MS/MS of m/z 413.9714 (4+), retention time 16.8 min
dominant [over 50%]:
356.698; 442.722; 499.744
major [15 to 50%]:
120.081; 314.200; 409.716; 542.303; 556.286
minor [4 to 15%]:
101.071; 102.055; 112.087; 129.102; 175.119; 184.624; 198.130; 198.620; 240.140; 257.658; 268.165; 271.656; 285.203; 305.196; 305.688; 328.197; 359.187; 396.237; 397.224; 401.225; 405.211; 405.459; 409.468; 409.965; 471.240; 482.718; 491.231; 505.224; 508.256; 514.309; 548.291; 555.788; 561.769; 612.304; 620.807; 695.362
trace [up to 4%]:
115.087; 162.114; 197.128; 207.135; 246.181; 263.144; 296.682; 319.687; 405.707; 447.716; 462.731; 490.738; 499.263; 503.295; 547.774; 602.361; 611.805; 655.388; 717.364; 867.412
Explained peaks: {"175.119": "y1", "356.698": "y5²⁺", "442.722": "y7²⁺", "499.744": "y8²⁺", "556.286": "y9²⁺", "620.807": "y10²⁺", "285.203": "b2", "207.135": "b3²⁺", "542.303": "b4", "271.656": "b4²⁺", "655.388": "b5", "328.197": "b5²⁺", "471.240": "b8²⁺", "401.225": "y3-NH3", "548.291": "y4-NH3", "695.362": "y5-NH3", "867.412": "y7-NH3", "490.738": "y8-H2O²⁺", "491.231": "y8-NH3²⁺", "547.774": "y9-NH3²⁺", "611.805": "y10-H2O²⁺", "396.237": "b3-NH3", "198.130": "b3-H2O²⁺", "198.620": "b3-NH3²⁺", "263.144": "b4-NH3²⁺", "319.687": "b5-NH3²⁺", "462.731": "b8-NH3²⁺", "514.309": "a4", "409.468": "prec-H2O⁴⁺", "409.716": "prec-NH3⁴⁺", "101.071": "imm(Q)", "102.055": "imm(E)", "112.087": "imm(R-NH3)", "120.081": "imm(F)", "409.965": "prec-NH3⁴⁺+i", "612.304": "y10-H2O²⁺+i"}
Possible identities: {"RKQELNGDFFSRR": "firm"}
Molecular formula: C71H113N25O21
Calculated monoisotopic mass: 1651.8543 Da
Matched intensity: 72%
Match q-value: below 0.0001
Protein match: Putative SAM-dependent methyltransferase (Amuc_1821, B2UN28)
Location: 66-78
Taxon: Akkermansia muciniphila
Measured neutral mass: 1651.856 Da
Residues the ladder does not order: R1-K2, G7-D8, F9-R12

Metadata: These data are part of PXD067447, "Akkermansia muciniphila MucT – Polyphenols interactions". The sample under study is from Akkermansia muciniphila ATCC BAA-835. Recorded for this sample: strain: MucT (ATCC BAA-835); material: cells; medium: basal medium; treatment: vehicle control; time: 21 h. Protease for the digest: trypsin. Measured on Orbitrap Exploris 480 (HCD).